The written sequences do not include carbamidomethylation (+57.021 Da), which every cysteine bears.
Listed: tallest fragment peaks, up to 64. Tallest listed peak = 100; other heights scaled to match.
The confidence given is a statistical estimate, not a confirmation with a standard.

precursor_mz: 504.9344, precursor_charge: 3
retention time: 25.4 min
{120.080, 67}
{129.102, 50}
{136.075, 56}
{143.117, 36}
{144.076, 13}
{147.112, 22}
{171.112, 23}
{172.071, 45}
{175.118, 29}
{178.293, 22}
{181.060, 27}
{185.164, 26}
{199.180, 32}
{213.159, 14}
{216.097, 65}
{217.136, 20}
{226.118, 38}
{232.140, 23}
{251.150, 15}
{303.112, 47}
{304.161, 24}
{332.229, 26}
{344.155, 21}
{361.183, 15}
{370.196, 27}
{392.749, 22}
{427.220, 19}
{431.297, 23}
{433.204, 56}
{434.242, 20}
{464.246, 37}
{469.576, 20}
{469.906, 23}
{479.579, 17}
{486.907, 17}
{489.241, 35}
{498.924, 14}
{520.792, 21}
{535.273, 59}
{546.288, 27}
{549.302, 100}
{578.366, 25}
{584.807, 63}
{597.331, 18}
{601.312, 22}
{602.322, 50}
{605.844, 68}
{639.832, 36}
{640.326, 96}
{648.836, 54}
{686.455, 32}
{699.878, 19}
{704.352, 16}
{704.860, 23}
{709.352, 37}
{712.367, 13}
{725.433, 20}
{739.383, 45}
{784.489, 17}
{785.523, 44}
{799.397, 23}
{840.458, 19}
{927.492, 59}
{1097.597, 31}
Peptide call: NGMIGLSDFFVGKK - 0.99
PTMs: none; Molecular formula: C69H109N17O19S; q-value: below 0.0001; Source protein: Ropporin-1-like protein (Ropn1l, Q9EQ00); Position in protein: 203-216; Species: Mus musculus; Observed mass: 1511.781 Da; Residues whose order the peaks leave open: G12-K13
Assigned peaks: 147.112 (y1); 332.229 (y3); 431.297 (y4); 578.366 (y5); 725.433 (y6); 840.458 (y7); 927.492 (y8); 464.246 (y8^2+); 520.792 (y9^2+); 1097.597 (y10); 549.302 (y10^2+); 605.844 (y11^2+); 699.878 (y13^2+); 172.071 (b2); 303.112 (b3); 129.102 (y1-H2O); 597.331 (y11-NH3^2+); 144.076 (a2); 120.080 (imm. F)

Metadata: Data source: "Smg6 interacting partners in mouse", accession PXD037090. Origin (species): Mus musculus. Sample conditions: material: chromatoid body from testis; genotype: Smg6 germ-cell conditional knockout (Ngn3-Cre); extract: DDX4 immunoprecipitation (chromatoid body isolation). The protease here was trypsin. Fragment spectra were generated by HCD and measured on LTQ Orbitrap Elite.